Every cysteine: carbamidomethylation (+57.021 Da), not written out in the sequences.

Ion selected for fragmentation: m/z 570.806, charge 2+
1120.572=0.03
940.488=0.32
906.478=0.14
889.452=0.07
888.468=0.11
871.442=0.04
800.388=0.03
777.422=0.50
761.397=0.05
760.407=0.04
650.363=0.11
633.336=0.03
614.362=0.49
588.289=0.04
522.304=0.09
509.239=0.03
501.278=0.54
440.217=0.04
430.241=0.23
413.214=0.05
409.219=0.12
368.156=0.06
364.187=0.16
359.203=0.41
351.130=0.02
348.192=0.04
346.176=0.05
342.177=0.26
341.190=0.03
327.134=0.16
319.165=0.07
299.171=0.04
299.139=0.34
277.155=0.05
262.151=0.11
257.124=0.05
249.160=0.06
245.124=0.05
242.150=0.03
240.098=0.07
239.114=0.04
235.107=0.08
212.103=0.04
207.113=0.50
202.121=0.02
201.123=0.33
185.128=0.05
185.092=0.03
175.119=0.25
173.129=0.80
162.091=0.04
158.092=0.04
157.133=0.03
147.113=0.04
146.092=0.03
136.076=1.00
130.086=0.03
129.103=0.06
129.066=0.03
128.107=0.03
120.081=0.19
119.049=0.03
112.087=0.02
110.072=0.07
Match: TVYYLAAPSR - more likely than not; else SIYYLAAPSR - less likely
More than one sequence is compatible with the scan.
Fragment ions, taking the likeliest candidate: 175.119 is y1+, 262.151 is y2+, 359.203 is y3+, 430.241 is y4+, 501.278 is y5+, 614.362 is y6+, 777.422 is y7+, 940.488 is y8+, 201.123 is b2+, 364.187 is b3+, 158.092 is y1-NH3+, 245.124 is y2-NH3+, 341.190 is y3-H2O+, 342.177 is y3-NH3+, 413.214 is y4-NH3+, 299.171 is y6-NH3++, 346.176 is b3-H2O+, 509.239 is b4-H2O+, 173.129 is a2+, 157.133 is internal LA-CO, 185.092 is internal PS, 185.128 is internal LA, 249.160 is internal YL-CO, 277.155 is internal YL, 299.139 is internal YY-CO, 327.134 is internal YY, 348.192 is internal YLA, 440.217 is internal YYL, 112.087 is R-NH3 immonium, 136.076 is Y immonium

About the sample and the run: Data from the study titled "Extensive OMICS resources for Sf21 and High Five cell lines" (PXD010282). The study covers Spodoptera frugiperda and Trichoplusia ni. Sample conditions: strain: Sf21; material: cells; extract: tryptic peptides, high pH reversed-phase prefractionated; method: MaxQuant Andromeda peak list, HCD FTMS. Proteins were digested with trypsin. Processing: isotope clusters collapsed and converted to charge 1; other peaks left as measured.